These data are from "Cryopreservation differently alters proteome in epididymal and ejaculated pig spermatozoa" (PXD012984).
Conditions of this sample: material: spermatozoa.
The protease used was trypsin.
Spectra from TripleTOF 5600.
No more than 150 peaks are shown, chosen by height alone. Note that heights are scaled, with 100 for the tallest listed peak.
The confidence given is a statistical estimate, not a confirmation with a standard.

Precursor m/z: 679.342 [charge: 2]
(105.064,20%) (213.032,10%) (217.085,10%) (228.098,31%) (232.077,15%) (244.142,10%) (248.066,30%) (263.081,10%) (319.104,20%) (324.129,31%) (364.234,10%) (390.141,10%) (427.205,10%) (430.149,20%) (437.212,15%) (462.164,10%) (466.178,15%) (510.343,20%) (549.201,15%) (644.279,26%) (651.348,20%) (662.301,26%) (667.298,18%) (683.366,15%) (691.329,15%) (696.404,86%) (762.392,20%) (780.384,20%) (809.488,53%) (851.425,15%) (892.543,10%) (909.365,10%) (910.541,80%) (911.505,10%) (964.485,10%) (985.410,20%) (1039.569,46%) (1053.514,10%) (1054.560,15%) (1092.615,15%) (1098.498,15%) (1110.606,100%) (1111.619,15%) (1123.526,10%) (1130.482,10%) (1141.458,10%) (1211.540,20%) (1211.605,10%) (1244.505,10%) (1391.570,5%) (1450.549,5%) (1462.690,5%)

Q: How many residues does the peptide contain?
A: 12 residues in total.

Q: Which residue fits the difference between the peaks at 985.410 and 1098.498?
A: The spacing of 113.088 matches leucine or isoleucine (L/I), whose residue mass is 113.084.

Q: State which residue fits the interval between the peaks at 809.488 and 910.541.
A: The peaks are 101.053 apart, matching threonine (T) with residue mass 101.048.

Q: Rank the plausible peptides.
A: SC[Carbamidomethyl]AETLGEHIIK
Assignment confidence: 0.99

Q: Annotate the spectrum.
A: 1110.606: y10, 696.404: y6, 910.541: y8, 809.488: y7, 1039.569: y9, 324.129: int(GEH), 248.066: b2, 644.279: b6-H2O, 319.104: b3, 510.343: y4, 985.410: b9, 232.077: int(C[Carbamidomethyl]A), 437.212: int(LGEH), 549.201: b5, 1092.615: y10-H2O, 1098.498: b10, 1111.619: y10 isotope, 364.234: int(HII), 462.164: int(C[Carbamidomethyl]AET), 892.543: y8-H2O

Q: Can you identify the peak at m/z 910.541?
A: The peak at m/z 910.541 is y8: the last 8 residues (TLGEHIIK), charge 1+.

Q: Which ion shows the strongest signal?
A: m/z: 1110.606 | Ion: y10 | Description: the last 10 residues (AETLGEHIIK), charge 1+

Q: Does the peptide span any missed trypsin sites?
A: Zero missed sites.

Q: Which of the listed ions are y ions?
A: y4, y6, y7, y8, y9 and y10.